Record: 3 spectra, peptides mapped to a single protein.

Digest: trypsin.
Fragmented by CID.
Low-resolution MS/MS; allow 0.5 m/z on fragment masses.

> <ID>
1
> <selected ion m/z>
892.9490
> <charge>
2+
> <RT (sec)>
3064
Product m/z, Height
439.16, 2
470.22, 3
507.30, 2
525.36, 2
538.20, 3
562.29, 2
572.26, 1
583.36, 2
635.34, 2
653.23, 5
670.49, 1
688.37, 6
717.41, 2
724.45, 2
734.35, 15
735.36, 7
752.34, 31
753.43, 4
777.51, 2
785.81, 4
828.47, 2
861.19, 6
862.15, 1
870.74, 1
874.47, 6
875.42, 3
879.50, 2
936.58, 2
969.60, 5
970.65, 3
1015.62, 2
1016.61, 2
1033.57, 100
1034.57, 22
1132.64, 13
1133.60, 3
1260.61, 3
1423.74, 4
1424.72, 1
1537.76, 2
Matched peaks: y10 1033.57, b6 752.34, y10 M+1 1034.57, b6-H2O 734.35, y11 1132.64, b5 653.23, y14 2+ 785.81, b6 M+1 753.43, y13 1423.74, y11 M+1 1133.60, y12 1260.61, b5-H2O 635.34, y8 879.50, y5 562.29, b14 1537.76
Leading candidate: TLM(+15.99)YQVPGGM(+15.99)LSNLTK
Conf.: high, 99%

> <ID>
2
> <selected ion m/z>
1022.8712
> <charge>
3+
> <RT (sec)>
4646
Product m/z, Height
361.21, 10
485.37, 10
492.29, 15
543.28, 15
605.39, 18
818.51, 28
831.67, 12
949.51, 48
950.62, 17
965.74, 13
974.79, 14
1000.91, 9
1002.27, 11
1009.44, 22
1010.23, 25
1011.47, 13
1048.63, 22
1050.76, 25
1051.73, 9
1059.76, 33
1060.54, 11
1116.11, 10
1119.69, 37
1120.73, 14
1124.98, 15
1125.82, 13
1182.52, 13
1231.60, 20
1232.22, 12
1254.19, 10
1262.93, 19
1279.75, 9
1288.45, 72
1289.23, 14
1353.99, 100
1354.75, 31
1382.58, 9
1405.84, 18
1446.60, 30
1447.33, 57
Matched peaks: b26 2+ 1353.99, b25 2+ 1288.45, y8 949.51, y10 1119.69, y20 2+ or b21 2+ 1059.76, y7 818.51, b20 2+ 1010.23, y9 1048.63, y19 2+ 1009.44, b24 2+ 1231.60, y24 2+ 1262.93, y5 605.39, y13 1405.84, y8 M+1 950.62, b5 543.28, b22 2+ 1124.98, y4 492.29, b19 2+ 974.79, y10 M+1 1120.73, b23 2+ 1182.52, b19-H2O 2+ 965.74, b16 2+ 831.67, b22-H2O 2+ 1116.11, y3 361.21, b27 2+ 1382.58
Leading candidate: KDLGEPPLVTPSSQIVGTQAVMNVLMGER
Conf.: high, 99%

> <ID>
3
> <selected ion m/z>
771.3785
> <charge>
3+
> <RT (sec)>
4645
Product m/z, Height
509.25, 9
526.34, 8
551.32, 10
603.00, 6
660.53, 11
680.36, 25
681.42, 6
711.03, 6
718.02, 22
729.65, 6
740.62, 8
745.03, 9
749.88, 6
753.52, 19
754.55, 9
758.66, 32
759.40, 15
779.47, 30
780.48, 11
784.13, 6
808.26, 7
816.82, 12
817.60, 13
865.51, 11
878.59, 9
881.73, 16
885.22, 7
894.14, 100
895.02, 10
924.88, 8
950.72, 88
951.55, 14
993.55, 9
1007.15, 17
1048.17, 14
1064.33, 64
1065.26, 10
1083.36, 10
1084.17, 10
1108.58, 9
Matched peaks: y16 2+ 894.14, y17 2+ 950.72, y19 2+ 1064.33, b14-H2O 2+ 758.66, y7 779.47, y6 680.36, b13 2+ 718.02, y18 2+ 1007.15, b16 2+ 881.73, b19 2+ 1048.17, b15 2+ 816.82, b12 2+ 660.53, y15 2+ 865.51, y7 M+1 780.48, y5 551.32, y8 878.59, y10 1108.58, y9 993.55, b5-NH3 509.25, b17 2+ 924.88, b5 526.34, y13 2+ 740.62, b11 2+ 603.00, y14 2+ 784.13, y6 M+1 681.42
Leading candidate: GQNLLGYSHYADDVVESFVAK
Conf.: high, 99%

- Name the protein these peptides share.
  Oxaloacetate decarboxylase, alpha subunit (SAMN02745229_02299, A0A1M5ZJA4, Butyrivibrio fibrisolvens).

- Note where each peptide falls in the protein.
  GQNLLGYSHYADDVVESFVAK (89-109), TLMYQVPGGMLSNLTK (299-314), KDLGEPPLVTPSSQIVGTQAVMNVLMGER (337-365).

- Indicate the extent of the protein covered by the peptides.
  Out of 470 residues, 66; that is 14%.